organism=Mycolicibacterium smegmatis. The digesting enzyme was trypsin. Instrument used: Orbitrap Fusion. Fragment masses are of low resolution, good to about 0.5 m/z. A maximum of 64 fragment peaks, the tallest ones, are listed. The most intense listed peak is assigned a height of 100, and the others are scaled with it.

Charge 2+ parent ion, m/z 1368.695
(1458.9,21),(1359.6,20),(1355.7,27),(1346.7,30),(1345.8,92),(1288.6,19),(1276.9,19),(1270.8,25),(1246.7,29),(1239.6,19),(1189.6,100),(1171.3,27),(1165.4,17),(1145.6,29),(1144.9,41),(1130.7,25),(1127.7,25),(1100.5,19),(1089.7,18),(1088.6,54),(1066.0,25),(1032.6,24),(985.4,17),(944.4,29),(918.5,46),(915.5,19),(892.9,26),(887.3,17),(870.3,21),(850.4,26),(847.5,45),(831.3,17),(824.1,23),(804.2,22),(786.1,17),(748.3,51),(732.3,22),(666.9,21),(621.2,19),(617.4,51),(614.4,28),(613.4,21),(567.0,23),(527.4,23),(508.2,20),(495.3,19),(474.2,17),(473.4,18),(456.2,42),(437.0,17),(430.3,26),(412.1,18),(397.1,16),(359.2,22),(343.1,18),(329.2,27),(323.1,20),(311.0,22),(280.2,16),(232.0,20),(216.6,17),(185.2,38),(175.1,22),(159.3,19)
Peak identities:
175.1 y1+
359.2 y3+
473.4 y4+
617.4 y6+
748.3 y7+
847.5 y8+
918.5 y9+
1088.6 y11+
1189.6 y12+
1288.6 y13+
1345.8 y14+
1458.9 y15+
1144.9 y24++
456.2 y4-NH3+
1270.8 y13-H2O+
329.2 b4-H2O+
430.3 b5-H2O+
614.4 b7-H2O+
1359.6 precursor-H2O++
1089.7 y11+ isotope
1346.7 y14+ isotope
Ranked matches:
- TASSTPSSTTGTAQIGVTGLAVMGSNIAR [confident]
Mods: none
Chemical formula: C112H194N34O43S
Monoisotopic mass: 2735.3760 Da
Bond coverage: 13 of 28
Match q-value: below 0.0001
Source protein: 6-phosphogluconate dehydrogenase, decarboxylating (gnd, A0QYE7)
Protein positions: 2-30
Organism: Mycolicibacterium smegmatis
Precursor neutral mass: 2735.375 Da
Order not fixed by the main ion series: T1-T5, P6-Q14, G19-L20, G24-S25, I27-A28